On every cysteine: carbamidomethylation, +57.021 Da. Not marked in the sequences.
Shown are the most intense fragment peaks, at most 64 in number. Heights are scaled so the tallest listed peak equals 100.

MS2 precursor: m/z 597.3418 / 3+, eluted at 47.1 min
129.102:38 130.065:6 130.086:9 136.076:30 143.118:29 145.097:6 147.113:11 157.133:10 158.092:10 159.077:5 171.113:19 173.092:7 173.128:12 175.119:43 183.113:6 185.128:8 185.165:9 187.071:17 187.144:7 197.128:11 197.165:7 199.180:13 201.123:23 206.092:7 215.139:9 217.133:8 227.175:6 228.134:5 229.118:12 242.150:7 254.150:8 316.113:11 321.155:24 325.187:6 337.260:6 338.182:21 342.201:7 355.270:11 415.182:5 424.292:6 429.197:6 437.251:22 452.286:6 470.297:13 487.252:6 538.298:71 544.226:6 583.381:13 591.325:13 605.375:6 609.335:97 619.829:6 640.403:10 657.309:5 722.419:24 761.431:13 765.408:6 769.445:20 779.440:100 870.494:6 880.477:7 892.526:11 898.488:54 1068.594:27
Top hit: KLIDIGEEIGLATVYR [0.99]
PTMs: none; Chemical formula: C81H136N20O25; Error: +2.8 ppm; Intensity explained: 81%; Bonds covered: 13 of 15; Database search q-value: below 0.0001; From protein: Ferric uptake regulation protein (fur, B6EHL8); Location: 42-57; Taxon: Aliivibrio salmonicida
Annotation:
175.12 → y1
338.18 → y2
437.25 → y3
538.30 → y4
609.34 → y5
722.42 → y6
779.44 → y7
892.53 → y8
355.27 → b3
470.30 → b4
583.38 → b5
640.40 → b6
769.45 → b7
898.49 → b8
1068.59 → b10
158.09 → y1-NH3
321.16 → y2-NH3
761.43 → y7-H2O
337.26 → b3-H2O
452.29 → b4-H2O
880.48 → b8-H2O
870.49 → a8
143.12 → int. IG-CO
145.10 → int. AT-CO
157.13 → int. LA-CO
159.08 → int. GE-CO
171.11 → int. IG
173.09 → int. AT
173.13 → int. TV-CO
183.11 → int. TV-H2O
185.13 → int. LA
187.07 → int. GE
199.18 → int. LI-CO
201.12 → int. TV
227.18 → int. LI
229.12 → int. ID
242.15 → int. GLA
316.11 → int. GEE
342.20 → int. LID
415.18 → int. DIGE
429.20 → int. IGEE
136.08 → imm. Y

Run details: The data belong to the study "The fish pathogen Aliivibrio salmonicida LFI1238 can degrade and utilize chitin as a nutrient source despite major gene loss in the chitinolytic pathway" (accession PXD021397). The material is from Aliivibrio salmonicida LFI1238. Experimental condition: strain: LFI1238; medium: minimal medium with 1% beta-chitin as sole carbon source; time: mid-exponential phase. Enzyme used for proteolysis: trypsin. Which instrument and fragmentation? Q Exactive and HCD.